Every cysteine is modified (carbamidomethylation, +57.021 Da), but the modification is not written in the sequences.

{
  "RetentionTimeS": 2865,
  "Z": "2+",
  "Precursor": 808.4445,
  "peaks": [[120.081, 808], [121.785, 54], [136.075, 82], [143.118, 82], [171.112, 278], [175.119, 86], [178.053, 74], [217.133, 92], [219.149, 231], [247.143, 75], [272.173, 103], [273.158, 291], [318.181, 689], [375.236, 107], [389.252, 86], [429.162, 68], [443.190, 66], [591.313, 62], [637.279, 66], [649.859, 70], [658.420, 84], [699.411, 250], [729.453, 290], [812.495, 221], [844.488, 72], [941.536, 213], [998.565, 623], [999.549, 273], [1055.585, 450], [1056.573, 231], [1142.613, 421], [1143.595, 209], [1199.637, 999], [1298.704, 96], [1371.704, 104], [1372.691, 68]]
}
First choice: VAFVGSGPGDAGLLTVR
P(correct): 99%
Next best: none close
Formula: C72H118N20O22
Precursor error: +0.9 ppm
Backbone bonds with an ion: 11 of 16
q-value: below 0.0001
Source protein: uroporphyrinogen-III C-methyltransferase (RAM_02475, A0A9R0NQX2)
Residues: 11-27
Annotated peaks:
immonium F 120.081
a(2) 143.118
b(2) 171.112
y(1) 175.119
internal-FV-CO 219.149
internal-FV 247.143
b(3) 318.181
y(3) 375.236
y(13)-H2O²⁺ 591.313
y(14)²⁺ 649.859
y(6) 658.420
y(7) 729.453
y(8) 844.488
y(10) 998.565
y(11) 1055.585
y(12) 1142.613
y(13) 1199.637
y(14) 1298.704
Probably mixed in: FPSEDVELGGVTIPR [z=2] - y(2) 272.173, y(7) 699.411, y(8) 812.495, y(9) 941.536, y(13) 1371.704

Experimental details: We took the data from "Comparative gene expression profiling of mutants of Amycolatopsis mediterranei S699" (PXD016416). The sample under study is from Amycolatopsis mediterranei S699. Sample details: material: cells. Proteins were digested with trypsin. What were the spectra measured on? Q Exactive.